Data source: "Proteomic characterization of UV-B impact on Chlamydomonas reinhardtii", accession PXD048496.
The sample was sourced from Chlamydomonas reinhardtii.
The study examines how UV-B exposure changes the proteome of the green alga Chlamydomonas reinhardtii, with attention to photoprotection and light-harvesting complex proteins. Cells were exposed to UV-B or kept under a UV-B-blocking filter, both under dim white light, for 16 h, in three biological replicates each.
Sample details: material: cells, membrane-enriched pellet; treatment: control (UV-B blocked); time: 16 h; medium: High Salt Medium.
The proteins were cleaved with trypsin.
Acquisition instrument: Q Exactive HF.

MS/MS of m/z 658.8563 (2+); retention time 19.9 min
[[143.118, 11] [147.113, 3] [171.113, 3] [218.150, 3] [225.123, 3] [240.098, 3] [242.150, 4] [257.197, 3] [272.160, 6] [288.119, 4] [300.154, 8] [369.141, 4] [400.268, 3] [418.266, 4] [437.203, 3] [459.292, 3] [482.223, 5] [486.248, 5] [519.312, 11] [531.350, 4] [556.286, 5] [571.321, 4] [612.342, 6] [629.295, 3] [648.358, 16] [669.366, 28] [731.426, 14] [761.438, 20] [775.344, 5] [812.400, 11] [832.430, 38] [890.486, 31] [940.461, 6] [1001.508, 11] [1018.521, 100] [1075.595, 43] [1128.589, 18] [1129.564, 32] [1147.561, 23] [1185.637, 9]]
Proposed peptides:
* AVQQELETSIAK (0.99)
Modified residues: none
Molecular formula: C56H97N15O21
Theoretical neutral mass: 1315.6983 Da
Intensity explained: 33%
Bonds covered: 8 of 11
Protein match: Clp R domain-containing protein (CHLRE_02g090850v5, A0A2K3E193)
Location: 933-944
Measured neutral mass: 1315.698 Da
Stretches of unproven order: A1-V2, S9-I10
Interpreted peaks:
[[143.118, 11][a2] [147.113, 3][y1] [171.113, 3][b2] [218.150, 3][y2] [225.123, 3][unknown] [240.098, 3][unknown] [242.150, 4][unknown] [257.197, 3][unknown] [272.160, 6][int. SIA] [288.119, 4][unknown] [300.154, 8][unknown] [369.141, 4][unknown] [400.268, 3][unknown] [418.266, 4][y4] [437.203, 3][unknown] [459.292, 3][unknown] [482.223, 5][unknown] [486.248, 5][unknown] [519.312, 11][y5] [531.350, 4][unknown] [556.286, 5][unknown] [571.321, 4][unknown] [612.342, 6][unknown] [629.295, 3][unknown] [648.358, 16][y6] [669.366, 28][unknown] [731.426, 14][unknown] [761.438, 20][y7] [775.344, 5][unknown] [812.400, 11][unknown] [832.430, 38][unknown] [890.486, 31][y8] [940.461, 6][unknown] [1001.508, 11][y9-NH3] [1018.521, 100][unknown] [1075.595, 43][unknown] [1128.589, 18][y10-H2O] [1129.564, 32][y10-NH3] [1147.561, 23][unknown] [1185.637, 9][unknown]]